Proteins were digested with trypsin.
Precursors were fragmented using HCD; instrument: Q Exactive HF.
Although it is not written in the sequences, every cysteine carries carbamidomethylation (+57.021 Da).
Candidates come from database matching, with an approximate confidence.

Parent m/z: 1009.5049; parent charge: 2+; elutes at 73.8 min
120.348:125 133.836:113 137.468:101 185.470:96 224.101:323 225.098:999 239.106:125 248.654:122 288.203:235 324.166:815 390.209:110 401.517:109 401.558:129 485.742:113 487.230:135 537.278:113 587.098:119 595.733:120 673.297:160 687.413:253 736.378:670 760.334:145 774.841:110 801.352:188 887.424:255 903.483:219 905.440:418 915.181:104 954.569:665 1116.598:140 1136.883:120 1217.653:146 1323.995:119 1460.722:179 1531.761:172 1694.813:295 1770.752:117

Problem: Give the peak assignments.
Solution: 390.209 -> y3, 687.413 -> y6, 903.483 -> y8, 1116.598 -> y10, 1217.653 -> y11, 1460.722 -> y13, 1531.761 -> y14, 1694.813 -> y15, 225.098 -> b2, 324.166 -> b3, 487.230 -> b4, 673.297 -> b6, 801.352 -> b7

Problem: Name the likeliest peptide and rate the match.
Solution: SHVYADQTNVTDAIIQSR, probability 99%

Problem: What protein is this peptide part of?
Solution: (thale cress) hypothetical protein (AT9943_LOCUS5496, A0A7G2E7B3, Arabidopsis thaliana), residues 923 to 940; number of other genes with the same peptide: 3.

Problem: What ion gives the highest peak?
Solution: The peak at m/z 225.098 is assigned to b2, which represents the first 2 residues (SH), charge 1+.